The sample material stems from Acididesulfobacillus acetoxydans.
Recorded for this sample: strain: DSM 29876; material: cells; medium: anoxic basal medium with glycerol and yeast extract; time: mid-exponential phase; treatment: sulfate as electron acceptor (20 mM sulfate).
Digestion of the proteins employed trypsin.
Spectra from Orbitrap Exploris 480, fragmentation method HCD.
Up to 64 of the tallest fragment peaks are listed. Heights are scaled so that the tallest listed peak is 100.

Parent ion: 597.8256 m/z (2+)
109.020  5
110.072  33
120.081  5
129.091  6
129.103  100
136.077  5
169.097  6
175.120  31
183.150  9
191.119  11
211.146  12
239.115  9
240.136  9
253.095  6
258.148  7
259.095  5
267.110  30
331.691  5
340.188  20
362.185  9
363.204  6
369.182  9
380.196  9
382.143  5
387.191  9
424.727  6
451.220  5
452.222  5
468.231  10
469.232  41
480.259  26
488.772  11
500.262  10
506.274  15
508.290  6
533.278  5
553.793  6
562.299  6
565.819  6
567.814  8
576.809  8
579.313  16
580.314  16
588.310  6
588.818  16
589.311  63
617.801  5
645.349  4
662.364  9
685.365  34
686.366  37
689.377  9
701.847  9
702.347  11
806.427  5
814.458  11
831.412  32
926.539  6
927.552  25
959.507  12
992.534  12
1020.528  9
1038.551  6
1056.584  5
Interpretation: AFKGERPSFR
Conf.: 99%
Molecular formula: C54H83N17O14 | Calculated mass: 1193.6305 Da | Mass error: +5.1 ppm | Explained intensity: 33% | Bonds covered: 6 of 9 | Neutral mass: 1193.637 Da
Labelled peaks: 120.081 is imm. F; 175.120 is y1; 191.119 is a2; 331.691 is y5++; 424.727 is y7++; 480.259 is y8-NH3++; 488.772 is y8++; 506.274 is y4; 533.278 is b5; 553.793 is y9-NH3++; 562.299 is y9++; 588.818 is p-H2O++; 589.311 is p-NH3++; 645.349 is y5-NH3; 662.364 is y5; 689.377 is b6; 831.412 is y7-NH3; 959.507 is y8-NH3; 992.534 is a9; 1020.528 is b9